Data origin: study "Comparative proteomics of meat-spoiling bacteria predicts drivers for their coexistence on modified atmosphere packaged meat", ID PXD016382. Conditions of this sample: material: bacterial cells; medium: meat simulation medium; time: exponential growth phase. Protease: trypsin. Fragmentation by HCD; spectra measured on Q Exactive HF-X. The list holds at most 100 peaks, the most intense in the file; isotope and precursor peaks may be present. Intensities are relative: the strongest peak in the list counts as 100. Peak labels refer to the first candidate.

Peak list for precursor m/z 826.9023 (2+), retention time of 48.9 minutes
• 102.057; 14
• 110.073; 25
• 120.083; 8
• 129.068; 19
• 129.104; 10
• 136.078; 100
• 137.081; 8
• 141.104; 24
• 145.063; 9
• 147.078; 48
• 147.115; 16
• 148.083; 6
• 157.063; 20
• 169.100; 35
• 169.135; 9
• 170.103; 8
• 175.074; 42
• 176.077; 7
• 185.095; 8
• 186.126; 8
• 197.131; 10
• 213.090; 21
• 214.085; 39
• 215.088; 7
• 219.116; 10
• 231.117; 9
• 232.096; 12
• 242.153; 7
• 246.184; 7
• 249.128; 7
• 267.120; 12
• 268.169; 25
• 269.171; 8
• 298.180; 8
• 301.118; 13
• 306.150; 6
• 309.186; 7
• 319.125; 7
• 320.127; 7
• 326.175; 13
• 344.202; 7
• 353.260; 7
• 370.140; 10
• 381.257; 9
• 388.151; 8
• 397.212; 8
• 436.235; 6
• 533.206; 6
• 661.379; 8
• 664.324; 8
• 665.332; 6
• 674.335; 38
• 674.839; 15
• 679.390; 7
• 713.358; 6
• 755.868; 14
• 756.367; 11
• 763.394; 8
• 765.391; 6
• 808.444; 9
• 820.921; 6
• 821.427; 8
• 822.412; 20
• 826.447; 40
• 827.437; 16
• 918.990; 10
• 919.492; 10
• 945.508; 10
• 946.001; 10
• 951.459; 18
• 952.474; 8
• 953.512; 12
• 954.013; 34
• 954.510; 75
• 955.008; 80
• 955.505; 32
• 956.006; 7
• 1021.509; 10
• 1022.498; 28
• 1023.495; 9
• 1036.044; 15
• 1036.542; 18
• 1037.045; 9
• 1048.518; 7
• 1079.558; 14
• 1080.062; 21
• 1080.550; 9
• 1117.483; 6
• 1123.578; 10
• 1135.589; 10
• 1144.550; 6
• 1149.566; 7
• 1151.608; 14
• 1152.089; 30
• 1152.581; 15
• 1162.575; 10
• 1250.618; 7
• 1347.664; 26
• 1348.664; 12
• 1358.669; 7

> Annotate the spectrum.
102.06	imm(E)
129.10	y1-18
136.08	imm(Y)
137.08	imm(Y) isotope
147.12	y1
306.15	b3
326.18	internal-PDL
397.21	internal-PDLA
674.34	y13^2+
674.84	y13^2+ isotope
755.87	y14^2+
756.37	y14^2+ isotope
765.39	y7
822.41	y8
951.46	y9
1022.50	y10
1023.50	y10 isotope
1135.59	y11
1250.62	y12
1347.66	y13
1348.66	y13 isotope

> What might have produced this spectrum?
1) AAYPDLAEGSLEMSAK (good)

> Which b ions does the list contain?
b3.

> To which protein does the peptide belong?
MBL fold hydrolase (RAK27_11655, A0AAW9JUT2, Carnobacterium maltaromaticum), residues 292 to 307.

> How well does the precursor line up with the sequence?
The calculated value is m/z 826.8954, and the resulting error is +8.3 ppm.